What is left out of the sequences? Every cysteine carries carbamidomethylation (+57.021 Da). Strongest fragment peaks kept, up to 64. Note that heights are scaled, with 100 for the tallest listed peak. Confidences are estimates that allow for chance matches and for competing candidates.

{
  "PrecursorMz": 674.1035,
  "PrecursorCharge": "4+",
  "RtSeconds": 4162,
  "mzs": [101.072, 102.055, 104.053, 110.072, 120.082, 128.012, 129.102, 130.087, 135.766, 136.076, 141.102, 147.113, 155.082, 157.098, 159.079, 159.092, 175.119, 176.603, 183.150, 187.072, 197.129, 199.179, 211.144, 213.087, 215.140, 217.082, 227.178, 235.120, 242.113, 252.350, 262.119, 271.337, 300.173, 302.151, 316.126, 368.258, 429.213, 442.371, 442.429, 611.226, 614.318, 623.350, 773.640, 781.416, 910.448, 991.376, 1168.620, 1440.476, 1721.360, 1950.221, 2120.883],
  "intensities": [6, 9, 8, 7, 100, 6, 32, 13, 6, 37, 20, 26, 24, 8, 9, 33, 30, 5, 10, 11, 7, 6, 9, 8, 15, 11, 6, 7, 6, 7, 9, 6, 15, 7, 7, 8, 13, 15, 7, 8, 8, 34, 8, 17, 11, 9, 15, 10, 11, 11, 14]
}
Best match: IWELADPIVSPGFTSGLEGTPHELK
Certainty: strong, 90%
Chemical formula: C124H189N29O38 | Mass error: +3.7 ppm | Matched intensity: 45% | Bond coverage: 6 of 24 | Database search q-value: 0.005 | Observed mass: 2692.385 Da
Marked peaks: immonium E = 102.06, immonium H = 110.07, immonium F = 120.08, y1-H2O = 129.10, y1-NH3 = 130.09, y1 = 147.11, immonium W = 159.09, SPG internal = 242.11, b2 = 300.17, PGF internal = 302.15, b3 = 429.21, y5 = 623.35, y7 = 781.42, y8 = 910.45

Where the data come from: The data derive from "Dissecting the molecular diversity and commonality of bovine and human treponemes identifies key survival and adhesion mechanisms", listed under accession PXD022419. Sample conditions: material: cell pellet. Enzyme used for proteolysis: trypsin. Mass spectrometer used: Q Exactive.